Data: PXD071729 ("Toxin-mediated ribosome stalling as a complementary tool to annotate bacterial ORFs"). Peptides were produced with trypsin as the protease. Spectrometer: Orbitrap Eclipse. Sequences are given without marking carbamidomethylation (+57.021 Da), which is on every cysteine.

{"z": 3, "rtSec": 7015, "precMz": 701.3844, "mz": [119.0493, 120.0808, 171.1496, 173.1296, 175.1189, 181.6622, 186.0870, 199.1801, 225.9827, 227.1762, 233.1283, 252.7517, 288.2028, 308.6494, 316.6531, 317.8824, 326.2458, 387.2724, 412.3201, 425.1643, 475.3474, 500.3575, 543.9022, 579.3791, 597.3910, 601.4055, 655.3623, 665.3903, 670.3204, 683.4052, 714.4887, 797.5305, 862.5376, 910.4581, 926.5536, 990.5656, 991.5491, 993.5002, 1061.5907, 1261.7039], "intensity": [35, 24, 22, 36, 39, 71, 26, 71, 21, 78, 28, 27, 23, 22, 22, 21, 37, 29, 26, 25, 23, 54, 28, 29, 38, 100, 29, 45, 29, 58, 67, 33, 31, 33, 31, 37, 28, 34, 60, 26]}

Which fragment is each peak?
175.1189 = y1+, 199.1801 = a2+, 227.1762 = b2+, 288.2028 = y2+, 326.2458 = b3+, 387.2724 = y3+, 500.3575 = y4+, 601.4055 = y5+, 655.3623 = b6+, 714.4887 = y6+, 797.5305 = y7-CH4SO+, 910.4581 = b9-H2O+, 990.5656 = y8+, 1061.5907 = y9+, 1261.7039 = y11+

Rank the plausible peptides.
ILVVDDDASLAEM[+15.9949]LTIVLR (very strong, 99%)

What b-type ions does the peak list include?
b2, b3 and b6.